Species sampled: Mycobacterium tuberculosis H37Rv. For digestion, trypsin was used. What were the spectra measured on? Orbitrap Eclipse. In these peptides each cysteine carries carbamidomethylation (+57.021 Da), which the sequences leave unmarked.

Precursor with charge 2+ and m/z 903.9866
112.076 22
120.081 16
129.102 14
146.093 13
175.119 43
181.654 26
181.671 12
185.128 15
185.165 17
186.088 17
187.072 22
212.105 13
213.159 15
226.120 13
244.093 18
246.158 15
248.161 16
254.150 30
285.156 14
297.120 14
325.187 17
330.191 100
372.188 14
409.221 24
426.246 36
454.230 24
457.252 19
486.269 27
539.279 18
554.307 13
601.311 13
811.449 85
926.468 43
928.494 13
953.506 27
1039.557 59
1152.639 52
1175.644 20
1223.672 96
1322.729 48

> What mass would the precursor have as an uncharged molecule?
1805.959 Da, found by subtracting 1.00728 from the m/z and multiplying the difference by 2.

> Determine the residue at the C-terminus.
Arginine, written R.

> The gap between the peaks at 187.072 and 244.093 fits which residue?
Taking the difference yields 57.021, in agreement with glycine (G), residue mass 57.021.

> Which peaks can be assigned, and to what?
m/z 175.119: y1
m/z 185.128: AI internal
m/z 185.165: LV-CO internal
m/z 186.088: GQ internal
m/z 187.072: b2
m/z 213.159: LV internal
m/z 226.120: QP internal
m/z 244.093: b3
m/z 285.156: GVQ internal
m/z 325.187: VQP internal
m/z 409.221: y4-NH3
m/z 426.246: y4
m/z 554.307: y5
m/z 811.449: y8
m/z 926.468: y9
m/z 1039.557: y10
m/z 1152.639: y11
m/z 1223.672: y12
m/z 1322.729: y13

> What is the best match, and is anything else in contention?
GEGQLVAIIDTGVQPGPR
How sure: very high